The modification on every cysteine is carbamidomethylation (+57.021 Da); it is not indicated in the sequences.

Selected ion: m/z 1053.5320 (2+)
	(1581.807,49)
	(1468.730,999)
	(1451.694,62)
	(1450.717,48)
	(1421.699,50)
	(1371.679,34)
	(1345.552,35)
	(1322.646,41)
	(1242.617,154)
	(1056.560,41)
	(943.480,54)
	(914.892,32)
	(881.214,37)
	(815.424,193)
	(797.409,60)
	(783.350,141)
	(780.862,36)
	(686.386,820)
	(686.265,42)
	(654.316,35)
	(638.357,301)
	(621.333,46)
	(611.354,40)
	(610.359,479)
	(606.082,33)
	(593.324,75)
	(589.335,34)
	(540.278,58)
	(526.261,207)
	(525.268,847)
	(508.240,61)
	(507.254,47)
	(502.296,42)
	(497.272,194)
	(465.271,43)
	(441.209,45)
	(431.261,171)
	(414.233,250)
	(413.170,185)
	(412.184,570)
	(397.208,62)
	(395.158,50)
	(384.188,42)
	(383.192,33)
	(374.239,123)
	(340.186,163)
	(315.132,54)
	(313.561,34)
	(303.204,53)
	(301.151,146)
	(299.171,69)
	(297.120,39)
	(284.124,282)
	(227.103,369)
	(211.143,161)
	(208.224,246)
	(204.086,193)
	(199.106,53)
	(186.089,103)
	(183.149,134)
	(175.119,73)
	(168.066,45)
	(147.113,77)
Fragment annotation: y1 147.113 | a2 183.149 | internal GQ 186.089 | internal PE-CO 199.106 | b2 211.143 | internal PE 227.103 | internal PEG 284.124 | internal EGQ-H2O 297.120 | internal GQI 299.171 | y3 303.204 | internal EGQ 315.132 | b3 340.186 | y4 374.239 | internal PSAGA 384.188 | b4 397.208 | internal PEGQ 412.184 | y5-NH3 414.233 | y5 431.261 | internal PSAGAG 441.209 | a5 497.272 | y6 502.296 | b5-H2O 507.254 | b5-NH3 508.240 | b5 525.268 | y7 589.335 | a6 610.359 | b6-NH3 621.333 | b6 638.357 | y8 686.386 | y9-H2O 797.409 | y9 815.424 | y10 943.480 | y11 1056.560 | y13 1242.617 | y14 1371.679 | y15-H2O 1450.717 | y15-NH3 1451.694 | y15 1468.730 | y16 1581.807
ID: LPEGQIPEGELQEPSAGAGVK (very high, 99%)
Elemental formula: C91H148N24O33 | Theoretical neutral mass: 2105.0641 Da | Bonds covered: 17 of 20 | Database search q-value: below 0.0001 | Source protein: PDZ domain-containing protein (ALPK3, A0ABI7XKR1) | Order taken from the database: L1-P2, G9-E10, G19-V20

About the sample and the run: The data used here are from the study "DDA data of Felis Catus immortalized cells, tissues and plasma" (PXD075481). The sample was sourced from Felis catus. The sample: material: brain tissue; health: healthy. Digestion: trypsin. For these measurements the instrument was Q Exactive HF and fragmentation was done by HCD.